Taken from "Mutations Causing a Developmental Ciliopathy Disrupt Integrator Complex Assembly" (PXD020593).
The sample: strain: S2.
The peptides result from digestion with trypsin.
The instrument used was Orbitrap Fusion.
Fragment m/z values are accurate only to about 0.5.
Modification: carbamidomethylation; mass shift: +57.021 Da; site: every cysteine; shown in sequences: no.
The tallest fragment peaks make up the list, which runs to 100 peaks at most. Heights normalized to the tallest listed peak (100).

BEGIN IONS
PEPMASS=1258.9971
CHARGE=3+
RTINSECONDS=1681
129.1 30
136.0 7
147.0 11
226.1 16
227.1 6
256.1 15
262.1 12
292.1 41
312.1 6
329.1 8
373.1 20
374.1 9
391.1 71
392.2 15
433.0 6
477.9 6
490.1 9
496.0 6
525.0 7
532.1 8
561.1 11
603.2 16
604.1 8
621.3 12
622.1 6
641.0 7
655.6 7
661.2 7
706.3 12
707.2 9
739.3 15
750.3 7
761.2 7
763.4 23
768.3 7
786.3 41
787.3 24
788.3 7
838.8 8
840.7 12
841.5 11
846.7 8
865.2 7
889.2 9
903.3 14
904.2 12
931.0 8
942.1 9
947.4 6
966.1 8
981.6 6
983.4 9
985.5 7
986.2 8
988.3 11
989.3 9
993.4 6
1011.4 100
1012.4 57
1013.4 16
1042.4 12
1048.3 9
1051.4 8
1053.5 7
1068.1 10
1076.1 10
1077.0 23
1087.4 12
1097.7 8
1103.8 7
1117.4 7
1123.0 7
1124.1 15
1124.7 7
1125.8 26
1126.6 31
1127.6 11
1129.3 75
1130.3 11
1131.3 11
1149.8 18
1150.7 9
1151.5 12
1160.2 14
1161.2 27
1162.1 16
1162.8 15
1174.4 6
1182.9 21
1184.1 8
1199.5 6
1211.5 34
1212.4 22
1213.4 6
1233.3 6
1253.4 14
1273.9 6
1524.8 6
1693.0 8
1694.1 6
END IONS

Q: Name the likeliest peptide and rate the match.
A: {"YKVPDGYKAEQVVSQLSSDGVLTVSIPKPQAVEDK": 0.99}

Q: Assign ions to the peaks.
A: 147.0: y1 | 262.1: y2 | 490.1: y4 | 561.1: y5 | 786.3: y7 | 1011.4: y9 | 1211.5: y11 | 706.3: y13++ | 1524.8: y14 | 942.1: y18++ | 985.5: y19++ | 1042.4: y20++ | 1149.8: y22++ | 292.1: b2 | 603.2: b5 | 1151.5: b10 | 739.3: b13++ | 903.3: b16++ | 947.4: b17++ | 1048.3: b19++ | 1077.0: b20++ | 1182.9: b22++ | 1233.3: b23++ | 129.1: y1-H2O | 768.3: y7-H2O | 993.4: y9-H2O | 981.6: b18-H2O++ | 373.1: y3-H2O or b3-H2O | 391.1: y3 or b3 | 1129.3: b32+++ or y32+++ | 1693.0: b32++ or y32++ | 604.1: b5 M+1 | 787.3: y7 M+1 | 1012.4: y9 M+1 | 1212.4: y11 M+1

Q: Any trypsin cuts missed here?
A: 2 in total, after K2 and K8.